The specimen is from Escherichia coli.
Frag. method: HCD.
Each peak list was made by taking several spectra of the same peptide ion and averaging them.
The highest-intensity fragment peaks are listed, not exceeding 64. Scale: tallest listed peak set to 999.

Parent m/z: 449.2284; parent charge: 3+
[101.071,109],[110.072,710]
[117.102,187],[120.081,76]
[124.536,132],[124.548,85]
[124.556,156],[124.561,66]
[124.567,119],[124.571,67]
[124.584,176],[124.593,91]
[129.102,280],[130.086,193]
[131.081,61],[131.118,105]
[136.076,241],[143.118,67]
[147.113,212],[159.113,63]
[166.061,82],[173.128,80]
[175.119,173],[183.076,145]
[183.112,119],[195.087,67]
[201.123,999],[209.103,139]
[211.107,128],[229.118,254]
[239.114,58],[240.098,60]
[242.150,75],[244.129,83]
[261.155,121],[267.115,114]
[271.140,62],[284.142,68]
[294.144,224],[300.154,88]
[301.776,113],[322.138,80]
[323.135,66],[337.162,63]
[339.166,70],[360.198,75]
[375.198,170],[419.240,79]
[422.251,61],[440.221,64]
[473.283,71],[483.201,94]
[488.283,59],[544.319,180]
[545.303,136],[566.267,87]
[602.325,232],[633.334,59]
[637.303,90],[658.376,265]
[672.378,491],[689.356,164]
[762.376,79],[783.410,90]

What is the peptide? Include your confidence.
DLAQASASGGLNNK
Match confidence: 99%

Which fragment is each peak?
101.071 imm Q | 129.102 y1-H2O | 130.086 y1-NH3 | 131.081 y2^2 | 147.113 y1 | 201.123 a2 | 211.107 b2-H2O | 229.118 b2 | 244.129 y2-NH3 | 261.155 y2 | 271.140 internal AQA | 300.154 b3 | 375.198 y3 | 488.283 y4 | 545.303 y5 | 602.325 y6 | 689.356 y7

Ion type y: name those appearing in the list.
y1, y2, y3, y4, y5, y6 and y7.

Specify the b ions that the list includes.
b2 and b3.

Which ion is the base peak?
The ion at m/z 201.123 is a2, corresponding to the first 2 residues (DL), charge 1+, minus CO.